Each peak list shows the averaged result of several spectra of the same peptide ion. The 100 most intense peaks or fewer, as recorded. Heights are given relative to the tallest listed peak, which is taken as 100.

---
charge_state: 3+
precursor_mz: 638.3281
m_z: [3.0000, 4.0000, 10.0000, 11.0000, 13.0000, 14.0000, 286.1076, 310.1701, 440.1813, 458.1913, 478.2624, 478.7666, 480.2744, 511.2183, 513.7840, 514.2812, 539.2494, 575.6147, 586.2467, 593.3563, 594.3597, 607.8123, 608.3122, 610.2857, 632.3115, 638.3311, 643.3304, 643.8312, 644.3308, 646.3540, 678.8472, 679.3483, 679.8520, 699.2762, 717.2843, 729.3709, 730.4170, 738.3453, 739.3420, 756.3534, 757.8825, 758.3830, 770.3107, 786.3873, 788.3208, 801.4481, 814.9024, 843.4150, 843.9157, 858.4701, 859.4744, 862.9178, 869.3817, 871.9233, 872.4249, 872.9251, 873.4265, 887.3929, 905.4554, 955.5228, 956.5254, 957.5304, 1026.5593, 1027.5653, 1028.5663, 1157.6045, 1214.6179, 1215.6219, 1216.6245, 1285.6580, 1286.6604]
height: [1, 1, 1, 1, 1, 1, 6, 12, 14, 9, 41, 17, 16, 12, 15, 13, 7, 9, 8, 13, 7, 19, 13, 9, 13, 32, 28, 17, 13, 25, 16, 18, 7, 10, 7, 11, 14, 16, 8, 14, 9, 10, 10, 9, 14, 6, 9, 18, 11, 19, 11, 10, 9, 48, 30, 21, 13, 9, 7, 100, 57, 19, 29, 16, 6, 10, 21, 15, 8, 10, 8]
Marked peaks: 310.1701 = y2, 480.2744 = y4, 593.3563 = y5, 730.4170 = y6, 801.4481 = y7, 858.4701 = y8, 955.5228 = y9, 478.2624 = y9 2+, 1026.5593 = y10, 513.7840 = y10 2+, 1157.6045 = y11, 1214.6179 = y12, 607.8123 = y12 2+, 1285.6580 = y13, 643.3304 = y13 2+, 678.8472 = y14 2+, 729.3709 = y15 2+, 757.8825 = y16 2+, 786.3873 = y17 2+, 814.9024 = y18 2+, 843.4150 = y19 2+, 871.9233 = y20 2+, 756.3534 = b11, 887.3929 = b12, 862.9178 = y20-H2O 2+, 539.2494 = b8-H2O, 610.2857 = b9-H2O, 738.3453 = b11-H2O, 869.3817 = b12-H2O, 632.3115 = p-H2O 3+, 478.7666 = y9 2+ isotope, 514.2812 = y10 2+ isotope, 594.3597 = y5 isotope, 608.3122 = y12 2+ isotope, 643.8312 = y13 2+ isotope, 644.3308 = y13 2+ 2nd isotope, 679.3483 = y14 2+ isotope, 679.8520 = y14 2+ 2nd isotope, 739.3420 = b11-H2O isotope, 758.3830 = y16 2+ isotope, 843.9157 = y19 2+ isotope, 859.4744 = y8 isotope, 872.4249 = y20 2+ isotope, 872.9251 = y20 2+ 2nd isotope, 873.4265 = y20 2+ 3rd isotope, 956.5254 = y9 isotope, 957.5304 = y9 2nd isotope, 1027.5653 = y10 isotope, 1028.5663 = y10 2nd isotope, 1215.6219 = y12 isotope, 1216.6245 = y12 2nd isotope, 1286.6604 = y13 isotope
Match: GLGGGGGTAAGMAPGAHLAVYK, probability 0.99
Chemical formula: C83H133N25O25S
Calculated mass: 1911.9625 Da
Intensity explained: 85%
Bonds covered: 18 of 21

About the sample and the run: The biological source of the sample is Zea mays. Fragmented using CID.